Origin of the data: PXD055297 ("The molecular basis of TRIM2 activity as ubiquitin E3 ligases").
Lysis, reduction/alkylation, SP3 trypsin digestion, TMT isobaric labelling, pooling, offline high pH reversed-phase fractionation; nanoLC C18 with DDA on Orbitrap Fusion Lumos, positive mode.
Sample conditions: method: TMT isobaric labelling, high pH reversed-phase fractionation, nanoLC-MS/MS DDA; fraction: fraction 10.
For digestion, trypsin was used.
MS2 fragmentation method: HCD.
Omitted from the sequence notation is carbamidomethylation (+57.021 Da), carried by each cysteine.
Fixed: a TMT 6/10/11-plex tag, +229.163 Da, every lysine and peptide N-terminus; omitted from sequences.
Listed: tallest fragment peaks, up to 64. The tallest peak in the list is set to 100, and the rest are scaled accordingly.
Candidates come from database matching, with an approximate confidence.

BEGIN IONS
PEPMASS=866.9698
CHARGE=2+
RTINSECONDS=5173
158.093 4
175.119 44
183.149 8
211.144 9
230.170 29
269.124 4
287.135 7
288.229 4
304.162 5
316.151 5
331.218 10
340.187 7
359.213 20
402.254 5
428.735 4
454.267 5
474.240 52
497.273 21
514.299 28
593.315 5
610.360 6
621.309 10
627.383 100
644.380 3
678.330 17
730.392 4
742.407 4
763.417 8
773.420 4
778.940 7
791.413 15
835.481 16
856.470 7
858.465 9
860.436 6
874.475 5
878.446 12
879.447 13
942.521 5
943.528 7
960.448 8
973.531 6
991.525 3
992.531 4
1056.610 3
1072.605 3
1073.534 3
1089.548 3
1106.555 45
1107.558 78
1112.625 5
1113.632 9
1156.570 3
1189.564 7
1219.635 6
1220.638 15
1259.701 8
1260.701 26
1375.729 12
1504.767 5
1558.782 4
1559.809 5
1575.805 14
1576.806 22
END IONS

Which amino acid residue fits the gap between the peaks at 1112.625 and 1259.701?
With a residue mass of 147.068, phenylalanine (F) matches the gap of 147.076.

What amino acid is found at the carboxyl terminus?
Residue: arginine (R).

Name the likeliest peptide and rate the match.
EDFGLSIDIPLER, near certain, 99%

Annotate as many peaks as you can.
175.119 y1, 304.162 y2, 514.299 y4, 627.383 y5, 742.407 y6, 942.521 y8, 1112.625 y10, 1259.701 y11, 359.213 b1, 474.240 b2, 621.309 b3, 678.330 b4, 791.413 b5, 878.446 b6, 991.525 b7, 1106.555 b8, 1219.635 b9, 158.093 y1-NH3, 287.135 y2-NH3, 497.273 y4-NH3, 610.360 y5-NH3, 860.436 b6-H2O, 331.218 a1, 593.315 a3, 763.417 a5, 183.149 int. IP-CO, 211.144 int. IP, 316.151 int. SID, 340.187 int. PLE, 230.170 whole tag, 879.447 b6 isotope, 992.531 b7 isotope

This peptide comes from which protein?
RNA N(6)-adenosine-methyltransferase METTL16 (METTL16, Q86W50, Homo sapiens), residues 62 to 74; number of other genes with the same peptide: 1.